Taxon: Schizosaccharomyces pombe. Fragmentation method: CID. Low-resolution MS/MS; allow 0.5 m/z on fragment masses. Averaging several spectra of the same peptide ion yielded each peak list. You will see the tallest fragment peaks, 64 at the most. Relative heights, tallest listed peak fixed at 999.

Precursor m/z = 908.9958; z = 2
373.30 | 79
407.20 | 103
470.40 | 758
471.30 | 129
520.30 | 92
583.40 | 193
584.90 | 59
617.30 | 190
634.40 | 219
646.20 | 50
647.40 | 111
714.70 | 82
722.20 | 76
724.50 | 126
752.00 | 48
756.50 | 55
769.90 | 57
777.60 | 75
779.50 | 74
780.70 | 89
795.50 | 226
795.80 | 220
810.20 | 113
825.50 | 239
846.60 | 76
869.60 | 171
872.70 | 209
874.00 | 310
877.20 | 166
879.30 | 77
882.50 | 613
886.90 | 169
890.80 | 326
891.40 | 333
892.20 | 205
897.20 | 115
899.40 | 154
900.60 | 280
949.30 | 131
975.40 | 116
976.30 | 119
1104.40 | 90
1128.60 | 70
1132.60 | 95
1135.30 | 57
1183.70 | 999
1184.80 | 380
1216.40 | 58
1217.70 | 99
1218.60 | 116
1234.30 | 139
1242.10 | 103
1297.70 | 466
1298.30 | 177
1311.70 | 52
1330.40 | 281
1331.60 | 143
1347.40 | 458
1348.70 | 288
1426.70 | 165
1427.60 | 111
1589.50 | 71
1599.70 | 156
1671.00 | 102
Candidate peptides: {"INYENPNFELLPILK": 0.99}
Modifications: none | Elemental formula: C86H133N19O24 | Bonds covered: 8 of 14 | Protein: Probable tRNA-splicing endonuclease subunit sen2 (sen2, Q8TFH7)
Assignments: 373.30: y3 +ILK | 470.40: y4 +P | 583.40: y5 +L | 825.50: y7 +EL | 1183.70: y10 +PNF | 1297.70: y11 +N | 795.50: y13²⁺ +YE | 520.30: b4 | 634.40: b5 +N | 1671.00: b14 | 617.30: b5-NH3 | 975.40: b8-NH3 | 1104.40: b9-NH3 | 1216.40: b10-H2O | 1426.70: y12 or b12-H2O | 471.30: y4 13C | 1184.80: y10 13C